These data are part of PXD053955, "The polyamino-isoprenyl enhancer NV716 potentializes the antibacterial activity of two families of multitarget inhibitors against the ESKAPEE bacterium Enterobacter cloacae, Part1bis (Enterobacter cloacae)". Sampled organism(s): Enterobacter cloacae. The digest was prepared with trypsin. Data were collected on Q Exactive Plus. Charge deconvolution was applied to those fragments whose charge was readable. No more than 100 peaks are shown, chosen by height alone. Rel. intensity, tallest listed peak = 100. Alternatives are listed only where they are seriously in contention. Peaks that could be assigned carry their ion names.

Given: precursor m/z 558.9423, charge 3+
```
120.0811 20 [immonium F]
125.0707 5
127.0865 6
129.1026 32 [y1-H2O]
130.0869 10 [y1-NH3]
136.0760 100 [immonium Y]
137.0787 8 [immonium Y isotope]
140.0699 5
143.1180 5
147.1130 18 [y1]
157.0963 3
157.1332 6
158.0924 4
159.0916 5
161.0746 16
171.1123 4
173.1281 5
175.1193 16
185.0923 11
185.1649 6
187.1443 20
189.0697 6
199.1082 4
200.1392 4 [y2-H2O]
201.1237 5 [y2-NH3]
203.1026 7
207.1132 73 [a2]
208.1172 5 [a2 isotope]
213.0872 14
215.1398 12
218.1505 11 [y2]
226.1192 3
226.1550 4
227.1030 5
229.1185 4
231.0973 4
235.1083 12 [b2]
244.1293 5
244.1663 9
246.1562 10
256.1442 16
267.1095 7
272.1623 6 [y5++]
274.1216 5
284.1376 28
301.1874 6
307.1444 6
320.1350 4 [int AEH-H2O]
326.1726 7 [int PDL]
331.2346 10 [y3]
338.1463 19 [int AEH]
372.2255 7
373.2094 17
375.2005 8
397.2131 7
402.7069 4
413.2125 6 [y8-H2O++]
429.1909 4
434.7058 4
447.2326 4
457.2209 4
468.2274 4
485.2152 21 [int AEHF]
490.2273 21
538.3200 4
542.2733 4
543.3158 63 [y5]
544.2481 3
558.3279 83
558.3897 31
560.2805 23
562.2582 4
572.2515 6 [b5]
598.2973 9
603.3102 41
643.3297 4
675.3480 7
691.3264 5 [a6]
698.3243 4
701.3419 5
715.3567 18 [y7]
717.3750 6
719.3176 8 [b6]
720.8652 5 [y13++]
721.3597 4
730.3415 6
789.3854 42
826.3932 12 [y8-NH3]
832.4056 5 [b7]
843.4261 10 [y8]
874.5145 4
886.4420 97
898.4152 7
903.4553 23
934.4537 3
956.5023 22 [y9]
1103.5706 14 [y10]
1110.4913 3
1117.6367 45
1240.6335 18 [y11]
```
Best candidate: AYAEHFIQGDPDLAK 99%
Precursor mass error: +0.1 ppm
Share of listed intensity explained: 40%
Bond coverage: 10 of 14
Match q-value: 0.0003